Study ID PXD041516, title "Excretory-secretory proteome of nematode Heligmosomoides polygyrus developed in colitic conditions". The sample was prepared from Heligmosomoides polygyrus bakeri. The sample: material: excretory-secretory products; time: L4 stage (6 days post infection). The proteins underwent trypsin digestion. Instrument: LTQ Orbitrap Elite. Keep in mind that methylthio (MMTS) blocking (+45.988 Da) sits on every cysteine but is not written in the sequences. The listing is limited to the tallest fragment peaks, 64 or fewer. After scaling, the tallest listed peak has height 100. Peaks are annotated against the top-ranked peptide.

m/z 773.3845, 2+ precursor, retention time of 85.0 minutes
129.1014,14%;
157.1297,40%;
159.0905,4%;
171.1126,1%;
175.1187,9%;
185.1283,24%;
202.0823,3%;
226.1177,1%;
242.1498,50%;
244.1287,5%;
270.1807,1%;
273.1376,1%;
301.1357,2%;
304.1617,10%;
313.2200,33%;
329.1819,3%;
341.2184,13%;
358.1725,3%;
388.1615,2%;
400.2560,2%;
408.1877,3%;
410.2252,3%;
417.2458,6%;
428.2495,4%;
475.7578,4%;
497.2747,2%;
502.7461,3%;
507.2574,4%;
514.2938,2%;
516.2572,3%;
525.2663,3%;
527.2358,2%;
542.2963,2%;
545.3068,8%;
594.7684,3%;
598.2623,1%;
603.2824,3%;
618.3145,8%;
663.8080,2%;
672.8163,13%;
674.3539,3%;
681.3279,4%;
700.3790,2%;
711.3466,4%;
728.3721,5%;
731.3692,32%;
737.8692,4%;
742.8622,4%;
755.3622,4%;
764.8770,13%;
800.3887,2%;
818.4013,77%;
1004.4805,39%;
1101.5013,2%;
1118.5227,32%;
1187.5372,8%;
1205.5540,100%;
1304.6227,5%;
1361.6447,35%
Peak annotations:
175.12,y1+ +R
304.16,y2+ +E
417.25,y3+ +I
545.31,y4+ +Q
674.35,y5+ +E
731.37,y6+ +G
818.40,y7+ +S
1004.48,y8+ +W
502.75,y8++
1118.52,y9+ +N
1205.55,y10+ +S
603.28,y10++
1304.62,y11+ +V
1361.64,y12+ +G
681.33,y12++
737.87,y13++ +I
185.13,b2+ +AI
242.15,b3+ +G
341.22,b4+ +V
428.25,b5+ +S
542.30,b6+ +N
728.37,b7+ +W
800.39,y7-H2O+
1101.50,y9-NH3+
1187.54,y10-H2O+
594.77,y10-NH3++
672.82,y12-NH3++
525.27,b6-NH3+
711.35,b7-NH3+
400.26,a5+
700.38,a7+
764.88,precursor-NH3++
171.11,int IG
202.08,int SN
226.12,int GVS-H2O
244.13,int GVS
270.18,int IGV
358.17,int GVSN
388.16,int SNW
159.09,immonium W
Candidate peptides:
1. AIGVSNWSGEQIER, probability 99%
PTMs: none; Elemental formula: C66H104N20O23; Theoretical neutral mass: 1544.7583 Da; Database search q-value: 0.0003